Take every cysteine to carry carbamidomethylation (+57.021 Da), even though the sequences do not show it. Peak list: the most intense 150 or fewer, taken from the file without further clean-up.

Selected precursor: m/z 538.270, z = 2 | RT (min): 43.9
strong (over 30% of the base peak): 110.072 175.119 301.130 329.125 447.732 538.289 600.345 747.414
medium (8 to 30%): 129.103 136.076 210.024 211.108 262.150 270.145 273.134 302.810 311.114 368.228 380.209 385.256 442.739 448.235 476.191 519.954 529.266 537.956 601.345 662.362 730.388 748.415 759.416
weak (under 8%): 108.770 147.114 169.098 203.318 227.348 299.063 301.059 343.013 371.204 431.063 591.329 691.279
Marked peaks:
110.07 → imm H
136.08 → imm Y
175.12 → y1
301.13 → a2
311.11 → b2-H2O
329.13 → b2
368.23 → y3-NH3
385.26 → y3
442.74 → y7++
476.19 → b3
529.27 → precursor-H2O++
600.35 → y5
601.35 → y5 isotope
691.28 → b5
730.39 → y6-NH3
747.41 → y6
748.42 → y6 isotope
Ranking: {"[+27.9949]-YHFSQPIR": 0.85}
Formula: C50H70N14O13; Theoretical neutral mass: 1074.5247 Da; Measured neutral mass: 1074.525 Da; Order taken from the database: S4-Q5, P6-I7

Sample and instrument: Species in the dataset: Mus musculus and Rattus norvegicus. Sample details: genotype: T178B knockdown (shRNA); treatment: affinity purification with anti-PTPRS; method: Q Exactive HF-X, HCD top25. Proteolytic enzyme: trypsin.